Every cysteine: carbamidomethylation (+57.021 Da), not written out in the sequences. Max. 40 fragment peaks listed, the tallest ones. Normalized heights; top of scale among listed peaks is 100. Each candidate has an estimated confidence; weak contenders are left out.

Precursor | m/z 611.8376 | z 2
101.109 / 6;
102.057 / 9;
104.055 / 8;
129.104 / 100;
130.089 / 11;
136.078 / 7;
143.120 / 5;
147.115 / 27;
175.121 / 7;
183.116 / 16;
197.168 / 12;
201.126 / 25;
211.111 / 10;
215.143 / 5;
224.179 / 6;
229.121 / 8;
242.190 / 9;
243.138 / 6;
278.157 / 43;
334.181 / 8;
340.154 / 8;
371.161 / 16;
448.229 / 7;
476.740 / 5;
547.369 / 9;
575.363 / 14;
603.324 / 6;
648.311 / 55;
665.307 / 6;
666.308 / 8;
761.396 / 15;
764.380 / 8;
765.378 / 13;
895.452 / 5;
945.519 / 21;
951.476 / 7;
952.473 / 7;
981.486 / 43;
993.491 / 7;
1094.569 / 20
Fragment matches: 147.115 = y1; 278.157 = y2; 648.311 = y6; 761.396 = y7; 981.486 = y9; 1094.569 = y10; 242.190 = b2; 575.363 = b5; 945.519 = b9; 129.104 = y1-H2O; 130.089 = y1-NH3; 224.179 = b2-H2O; 101.109 = a1; 547.369 = a5; 603.324 = precursor-NH3(2+); 334.181 = int(LGY); 371.161 = int(PSAD); 104.055 = Imm-M; 136.078 = Imm-Y
Rank 1: KLGYLPSADMK (0.99)
Modifications: none
Calculated monoisotopic mass: 1221.6427 Da
Precursor mass error: +14.6 ppm
Bonds covered: 6 of 10
Order taken from the database: G3-Y4, P6-D9

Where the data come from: Sample conditions: material: bacterial cells; medium: meat simulation medium; time: exponential growth phase. Digestion was done with trypsin. Instrument used: Q Exactive HF-X. Fragmentation used: HCD.